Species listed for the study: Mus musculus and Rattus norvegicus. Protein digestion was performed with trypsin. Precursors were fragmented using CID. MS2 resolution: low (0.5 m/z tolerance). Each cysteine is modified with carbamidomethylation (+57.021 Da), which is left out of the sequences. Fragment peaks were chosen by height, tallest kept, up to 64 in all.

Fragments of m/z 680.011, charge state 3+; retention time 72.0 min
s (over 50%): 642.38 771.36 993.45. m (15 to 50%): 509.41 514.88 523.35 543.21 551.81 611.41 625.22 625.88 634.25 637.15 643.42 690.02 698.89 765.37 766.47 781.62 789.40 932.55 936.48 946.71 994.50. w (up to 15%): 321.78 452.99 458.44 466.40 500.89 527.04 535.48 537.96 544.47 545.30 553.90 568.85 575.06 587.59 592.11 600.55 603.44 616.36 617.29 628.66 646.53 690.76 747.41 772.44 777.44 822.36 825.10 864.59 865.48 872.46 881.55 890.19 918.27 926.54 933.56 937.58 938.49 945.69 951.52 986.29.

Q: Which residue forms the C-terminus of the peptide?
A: Lysine (K).

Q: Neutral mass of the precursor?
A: The neutral mass is 2037.011 Da, from (m/z − 1.00728) × 3.

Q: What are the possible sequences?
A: GYHYIIANLGFT[Formyl]DGDLLK
How sure: fairly high, 90%
Next best: none close

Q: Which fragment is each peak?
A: b9^2 = 523.35, y5 = 545.30, b10^2 = 551.81, y10^2 = 553.90, b5 = 634.25, y6-H2O = 642.38, y6-H2O 13C = 643.42, y12^2 = 646.53, b12^2 = 690.02, b6 or b13^2 = 747.41, y7-H2O = 771.36, y7-H2O 13C = 772.44, y7 = 789.40, b16^2 = 890.19, b8 = 932.55, b8 13C = 933.56, y8 = 936.48, y8 13C = 937.58, b17^2 = 946.71, y9 = 993.45, y9 13C = 994.50